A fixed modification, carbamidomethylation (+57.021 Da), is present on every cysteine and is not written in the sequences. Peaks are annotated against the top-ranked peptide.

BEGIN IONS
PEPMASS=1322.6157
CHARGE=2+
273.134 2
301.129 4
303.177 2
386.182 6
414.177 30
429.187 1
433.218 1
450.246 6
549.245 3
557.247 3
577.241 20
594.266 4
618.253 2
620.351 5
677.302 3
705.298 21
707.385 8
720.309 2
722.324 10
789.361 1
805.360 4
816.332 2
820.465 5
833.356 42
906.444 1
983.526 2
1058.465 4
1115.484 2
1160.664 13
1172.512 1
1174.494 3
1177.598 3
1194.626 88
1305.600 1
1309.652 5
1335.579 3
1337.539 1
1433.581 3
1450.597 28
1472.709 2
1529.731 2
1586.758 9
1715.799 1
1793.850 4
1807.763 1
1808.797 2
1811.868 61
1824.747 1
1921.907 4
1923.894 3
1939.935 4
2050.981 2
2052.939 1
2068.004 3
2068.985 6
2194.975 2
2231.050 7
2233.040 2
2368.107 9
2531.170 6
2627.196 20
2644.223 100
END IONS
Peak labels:
273.134	int. YH-CO
301.129	int. YH
303.177	y2
386.182	a3
414.177	b3
429.187	int. HYQ
433.218	y3-NH3
450.246	y3
549.245	a4
557.247	int. HYQQ
577.241	b4
618.253	int. PQGGYD
620.351	y5
677.302	a5
705.298	b5
707.385	y6
805.360	a6
816.332	b6-NH3
820.465	y7
833.356	b6
906.444	y16 2+
983.526	y8
1058.465	b8
1115.484	b9
1172.512	b10
1177.598	y10-NH3
1194.626	y10
1309.652	y11
1335.579	b11
1433.581	b12-NH3
1450.597	b12
1472.709	y12
1529.731	y13
1586.758	y14
1793.850	y16-H2O
1811.868	y16
1824.747	b15
1921.907	y17-H2O
1939.935	y17
2068.004	y18
2194.975	b19
2231.050	y19
2368.107	y20
2531.170	y21
2644.223	precursor
Top hit: (ac)-AYHYQQPQGGYDPNYLSGIFQR (99%)
Chemical formula: C121H166N32O36
Mass error: +1.0 ppm
Share of listed intensity explained: 88%
Backbone bonds with an ion: 17 of 21
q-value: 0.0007
Neutral mass: 2643.217 Da

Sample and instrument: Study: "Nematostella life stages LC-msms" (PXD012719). The sample comes from Nematostella vectensis. Proteolytic enzyme: trypsin. Data were collected on Q Exactive. Fragment peaks have been charge-reduced to 1+ wherever their charge could be determined.